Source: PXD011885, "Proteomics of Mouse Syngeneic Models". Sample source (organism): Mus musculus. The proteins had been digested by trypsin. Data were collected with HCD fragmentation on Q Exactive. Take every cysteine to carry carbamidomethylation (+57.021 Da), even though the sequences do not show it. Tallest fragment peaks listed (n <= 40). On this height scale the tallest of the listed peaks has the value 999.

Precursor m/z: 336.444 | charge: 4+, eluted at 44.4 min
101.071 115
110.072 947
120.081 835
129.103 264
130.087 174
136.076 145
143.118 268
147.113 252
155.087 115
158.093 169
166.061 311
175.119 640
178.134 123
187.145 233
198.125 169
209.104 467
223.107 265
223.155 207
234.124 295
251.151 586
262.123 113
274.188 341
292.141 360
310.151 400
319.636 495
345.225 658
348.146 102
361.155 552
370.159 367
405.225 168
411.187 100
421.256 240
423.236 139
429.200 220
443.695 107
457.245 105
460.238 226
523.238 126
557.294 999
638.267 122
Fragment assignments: 110.072 is Imm-H, 129.103 is y1-18, 130.087 is y1-17, 147.113 is y1, 209.104 is b2, 292.141 is b3-18, 310.151 is b3, 405.225 is b4-18, 411.187 is internal-PPSE, 423.236 is b4, 460.238 is y4, 557.294 is y5
Rank 1: AHTLILHPPSEK [near certain]
Chemical formula: C61H99N17O17
Share of listed intensity explained: 36%
Cleavages seen: 6 of 11
Order not fixed by the main ion series: A1-H2, I5-H7, P9-E11